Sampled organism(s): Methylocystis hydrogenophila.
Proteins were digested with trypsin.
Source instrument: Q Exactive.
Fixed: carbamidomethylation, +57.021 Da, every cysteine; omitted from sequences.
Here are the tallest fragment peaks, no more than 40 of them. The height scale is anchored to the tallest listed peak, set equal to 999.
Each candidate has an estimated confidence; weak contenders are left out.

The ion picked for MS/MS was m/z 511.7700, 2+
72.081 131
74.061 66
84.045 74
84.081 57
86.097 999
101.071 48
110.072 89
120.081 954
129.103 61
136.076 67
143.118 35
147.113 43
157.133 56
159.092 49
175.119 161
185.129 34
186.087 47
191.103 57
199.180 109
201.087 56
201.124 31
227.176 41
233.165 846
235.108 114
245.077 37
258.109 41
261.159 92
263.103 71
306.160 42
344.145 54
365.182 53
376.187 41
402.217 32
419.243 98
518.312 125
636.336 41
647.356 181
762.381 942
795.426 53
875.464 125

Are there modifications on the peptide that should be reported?
Negative.

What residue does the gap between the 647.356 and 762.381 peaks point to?
A difference of 115.025 is observed; it matches aspartate (D), residue mass 115.027.

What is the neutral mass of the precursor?
Multiplying (m/z − 1.00728) by 2 gives a neutral mass of 1021.525 Da.

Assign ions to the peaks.
175.119 -> y1 +R, 306.160 -> y2 +M, 419.243 -> y3 +L, 518.312 -> y4 +V, 647.356 -> y5 +E, 762.381 -> y6 +D, 875.464 -> y7 +I, 261.159 -> b2 +FI, 376.187 -> b3 +D, 402.217 -> y3-NH3, 233.165 -> a2, 245.077 -> internal DE, 344.145 -> internal DEV, 72.081 -> V immonium, 84.045 -> E-H2O immonium, 86.097 -> L/I immonium, 120.081 -> F immonium

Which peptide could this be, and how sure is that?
{"FIDEVLMR": "99%"}

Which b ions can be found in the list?
b2 and b3.

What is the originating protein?
Protein translocase subunit SecY (secY, A0ABX6EII0, Methylocystis rosea), residues 366 to 373.

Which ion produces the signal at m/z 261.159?
m/z 261.159 is b2: the first 2 residues (FI), charge 1+.